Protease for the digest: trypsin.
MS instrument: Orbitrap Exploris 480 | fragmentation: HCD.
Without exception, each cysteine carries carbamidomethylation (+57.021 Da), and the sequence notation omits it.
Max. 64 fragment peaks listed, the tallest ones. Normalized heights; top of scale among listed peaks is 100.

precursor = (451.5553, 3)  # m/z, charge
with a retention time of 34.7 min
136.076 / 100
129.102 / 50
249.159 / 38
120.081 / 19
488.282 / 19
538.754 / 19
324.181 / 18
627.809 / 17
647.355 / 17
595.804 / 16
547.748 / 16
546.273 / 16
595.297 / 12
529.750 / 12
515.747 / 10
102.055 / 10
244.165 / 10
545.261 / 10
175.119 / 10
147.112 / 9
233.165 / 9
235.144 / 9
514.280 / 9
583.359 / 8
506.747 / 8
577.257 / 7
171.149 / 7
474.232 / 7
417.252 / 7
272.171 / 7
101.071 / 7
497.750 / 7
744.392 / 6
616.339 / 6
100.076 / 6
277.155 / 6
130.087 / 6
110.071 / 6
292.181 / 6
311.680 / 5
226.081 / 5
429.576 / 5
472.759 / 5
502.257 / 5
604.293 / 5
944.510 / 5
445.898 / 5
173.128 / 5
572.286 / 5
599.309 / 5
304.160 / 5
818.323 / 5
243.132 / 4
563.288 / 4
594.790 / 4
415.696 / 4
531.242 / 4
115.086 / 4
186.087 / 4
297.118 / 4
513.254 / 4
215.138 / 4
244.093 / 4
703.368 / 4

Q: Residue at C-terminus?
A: Lysine, written K.

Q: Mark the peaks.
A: 147.112 is y1, 647.355 is y5, 324.181 is y5++, 474.232 is y8++, 538.754 is y9++, 595.297 is y10++, 277.155 is b2, 129.102 is y1-H2O, 130.087 is y1-NH3, 583.359 is y5-CH4SO, 292.181 is y5-CH4SO++, 529.750 is y9-H2O++, 249.159 is a2, 101.071 is imm(Q), 102.055 is imm(E), 136.076 is imm(Y)

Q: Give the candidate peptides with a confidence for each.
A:
* YIENADPM[Oxidation]KQK | 99%

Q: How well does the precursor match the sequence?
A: The mass error is -0.1 ppm, as the calculated m/z is 451.5553.